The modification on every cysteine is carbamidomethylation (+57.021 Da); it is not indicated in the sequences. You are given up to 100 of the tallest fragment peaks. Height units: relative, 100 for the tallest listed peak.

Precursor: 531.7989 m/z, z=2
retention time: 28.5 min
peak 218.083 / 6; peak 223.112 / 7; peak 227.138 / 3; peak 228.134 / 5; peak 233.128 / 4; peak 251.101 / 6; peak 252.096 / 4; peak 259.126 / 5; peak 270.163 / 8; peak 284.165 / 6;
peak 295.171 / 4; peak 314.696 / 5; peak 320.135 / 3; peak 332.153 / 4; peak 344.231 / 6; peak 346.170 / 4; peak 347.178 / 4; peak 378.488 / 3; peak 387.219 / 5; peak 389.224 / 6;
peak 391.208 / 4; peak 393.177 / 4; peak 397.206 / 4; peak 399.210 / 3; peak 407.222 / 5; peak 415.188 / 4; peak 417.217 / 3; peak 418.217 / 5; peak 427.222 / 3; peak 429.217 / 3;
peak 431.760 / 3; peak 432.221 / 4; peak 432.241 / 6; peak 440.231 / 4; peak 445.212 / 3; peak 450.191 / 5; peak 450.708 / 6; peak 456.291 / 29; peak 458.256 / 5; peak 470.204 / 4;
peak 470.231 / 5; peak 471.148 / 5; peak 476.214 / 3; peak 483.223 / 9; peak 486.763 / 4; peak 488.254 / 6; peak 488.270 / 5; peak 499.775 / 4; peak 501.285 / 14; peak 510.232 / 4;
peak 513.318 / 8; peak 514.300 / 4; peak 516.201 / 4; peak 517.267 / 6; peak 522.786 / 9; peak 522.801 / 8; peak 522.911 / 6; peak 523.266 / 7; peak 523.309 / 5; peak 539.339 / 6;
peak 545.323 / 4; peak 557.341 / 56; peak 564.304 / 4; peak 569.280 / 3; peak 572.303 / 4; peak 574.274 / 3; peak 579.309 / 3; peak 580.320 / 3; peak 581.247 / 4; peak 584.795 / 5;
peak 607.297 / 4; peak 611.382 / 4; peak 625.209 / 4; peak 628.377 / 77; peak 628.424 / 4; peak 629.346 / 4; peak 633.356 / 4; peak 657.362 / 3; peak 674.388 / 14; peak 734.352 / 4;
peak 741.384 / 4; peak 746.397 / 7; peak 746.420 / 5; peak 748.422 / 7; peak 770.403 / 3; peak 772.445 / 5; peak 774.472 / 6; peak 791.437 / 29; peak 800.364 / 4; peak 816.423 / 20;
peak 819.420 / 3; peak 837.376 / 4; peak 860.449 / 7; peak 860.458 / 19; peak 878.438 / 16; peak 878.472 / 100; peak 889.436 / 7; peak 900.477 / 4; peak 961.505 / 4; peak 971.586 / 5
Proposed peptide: ALSYATPAIR, 0.99
Modified residues: none | Molecular formula: C48H79N13O14 | Monoisotopic mass: 1061.5869 Da | Error: -3.5 ppm | Bonds covered: 5 of 9 | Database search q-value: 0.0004 | From protein: SCP domain protein (CCNA_02202, A0A0H3C8G7) | Location: 202-211 | Organism: Caulobacter vibrioides | Observed mass: 1061.583 Da
Assigned peaks: 251.101 (SY internal) | 270.163 (y5-H2O^2) | 314.696 (y6^2) | 387.219 (y7-H2O^2) | 417.217 (b4-H2O) | 456.291 (y4) | 488.254 (b5-H2O) | 522.801 (prec-H2O^2) | 539.339 (y5-H2O) | 557.341 (y5) | 579.309 (a6) | 607.297 (b6) | 628.377 (y6) | 791.437 (y7) | 860.458 (y8-H2O) | 878.472 (y8)

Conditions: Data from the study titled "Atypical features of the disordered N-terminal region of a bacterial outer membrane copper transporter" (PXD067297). Source species: Caulobacter vibrioides NA1000. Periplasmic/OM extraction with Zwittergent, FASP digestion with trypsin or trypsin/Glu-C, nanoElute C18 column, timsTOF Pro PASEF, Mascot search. Sample details: strain: NA1000; medium: PYE. Protein digestion was performed with trypsin. Acquired on timsTOF Pro.